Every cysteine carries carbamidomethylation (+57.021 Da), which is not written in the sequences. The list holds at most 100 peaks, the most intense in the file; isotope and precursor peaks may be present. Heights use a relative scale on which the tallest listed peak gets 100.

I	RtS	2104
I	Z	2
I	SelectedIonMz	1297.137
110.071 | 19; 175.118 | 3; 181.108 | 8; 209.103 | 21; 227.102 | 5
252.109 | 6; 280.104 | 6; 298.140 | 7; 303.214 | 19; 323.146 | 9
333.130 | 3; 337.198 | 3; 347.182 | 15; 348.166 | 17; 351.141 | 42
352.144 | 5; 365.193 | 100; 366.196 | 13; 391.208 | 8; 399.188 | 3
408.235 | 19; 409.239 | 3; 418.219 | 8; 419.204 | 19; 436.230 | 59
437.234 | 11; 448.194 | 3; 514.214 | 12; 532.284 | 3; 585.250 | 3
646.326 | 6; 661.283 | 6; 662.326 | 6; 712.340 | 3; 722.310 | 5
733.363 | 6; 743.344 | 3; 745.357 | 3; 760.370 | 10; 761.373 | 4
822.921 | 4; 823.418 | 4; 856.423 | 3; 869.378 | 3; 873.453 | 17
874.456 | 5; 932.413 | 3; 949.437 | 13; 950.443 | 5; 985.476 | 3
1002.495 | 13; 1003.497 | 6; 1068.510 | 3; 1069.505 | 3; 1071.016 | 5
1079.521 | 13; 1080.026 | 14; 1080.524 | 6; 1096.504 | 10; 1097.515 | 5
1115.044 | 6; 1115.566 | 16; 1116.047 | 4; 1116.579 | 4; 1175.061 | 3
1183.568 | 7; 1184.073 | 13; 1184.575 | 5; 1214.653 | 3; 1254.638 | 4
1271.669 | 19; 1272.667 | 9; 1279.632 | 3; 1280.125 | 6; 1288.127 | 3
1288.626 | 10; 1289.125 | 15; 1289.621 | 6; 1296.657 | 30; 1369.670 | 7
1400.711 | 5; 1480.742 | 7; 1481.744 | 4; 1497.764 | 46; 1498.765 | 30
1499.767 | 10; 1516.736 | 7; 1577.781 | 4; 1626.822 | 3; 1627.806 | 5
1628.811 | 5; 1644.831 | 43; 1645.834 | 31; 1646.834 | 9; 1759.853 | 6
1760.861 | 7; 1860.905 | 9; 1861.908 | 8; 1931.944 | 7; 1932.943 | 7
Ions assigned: 303.214 y(2), 532.284 y(4), 646.326 y(5), 760.370 y(6), 873.453 y(7), 1002.495 y(8), 1214.653 y(10), 1271.669 y(11), 1400.711 y(12), 1497.764 y(13), 1644.831 y(14), 822.921 y(14)^2+, 1759.853 y(15), 1860.905 y(16), 1931.944 y(17), 1079.521 y(19)^2+, 1115.044 y(20)^2+, 1183.568 y(21)^2+, 365.193 b(3), 436.230 b(4), 662.326 b(6), 733.363 b(7), 949.437 b(9), 1096.504 b(10), 743.344 y(6)-NH3, 856.423 y(7)-NH3, 985.476 y(8)-NH3, 1254.638 y(11)-NH3, 1480.742 y(13)-NH3, 1626.822 y(14)-H2O, 1627.806 y(14)-NH3, 1071.016 y(19)-NH3^2+, 1175.061 y(21)-NH3^2+, 347.182 b(3)-H2O, 348.166 b(3)-NH3, 418.219 b(4)-H2O, 419.204 b(4)-NH3, 932.413 b(9)-NH3, 337.198 a(3), 408.235 a(4), 1068.510 a(10), 1288.127 prec-H2O^2+, 1288.626 prec-NH3^2+, 181.108 int HA-CO, 209.103 int HA, 227.102 int PE, 252.109 int NH, 298.140 int APE, 323.146 int NHA, 399.188 int PEAT, 514.214 int PEATD, 661.283 int PEATDF, 110.071 Imm-H, 366.196 b(3) isotope, 409.239 a(4) isotope, 437.234 b(4) isotope, 761.373 y(6) isotope, 823.418 y(14)^2+ isotope, 874.456 y(7) isotope, 950.443 b(9) isotope, 1003.497 y(8) isotope, 1069.505 a(10) isotope, 1080.026 y(19)^2+ isotope, 1080.524 y(19)^2+ 2nd isotope, 1097.515 b(10) isotope, 1184.073 y(21)^2+ isotope, 1184.575 y(21)^2+ 2nd isotope, 1272.667 y(11) isotope, 1289.125 prec-NH3^2+ isotope, 1289.621 prec-NH3^2+ 2nd isotope, 1481.744 y(13)-NH3 isotope, 1498.765 y(13) isotope, 1499.767 y(13) 2nd isotope, 1628.811 y(14)-NH3 isotope, 1645.834 y(14) isotope, 1646.834 y(14) 2nd isotope, 1760.861 y(15) isotope, 1861.908 y(16) isotope, 1932.943 y(17) isotope
Peptide candidates:
1. LNHAPEATDFPEGVIELNNNDRK	high
Mods: none
Elemental formula: C111H173N33O39
Calculated mass: 2592.2568 Da
Intensity explained: 84%
Bond coverage: 17 of 22
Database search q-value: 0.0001
Measured neutral mass: 2592.259 Da

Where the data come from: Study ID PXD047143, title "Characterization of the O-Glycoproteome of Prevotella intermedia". The specimen is from Prevotella intermedia ATCC 25611 = DSM 20706. Sample details: strain: ATCC 25611. Proteolysis: trypsin. Acquired on Orbitrap Fusion Lumos.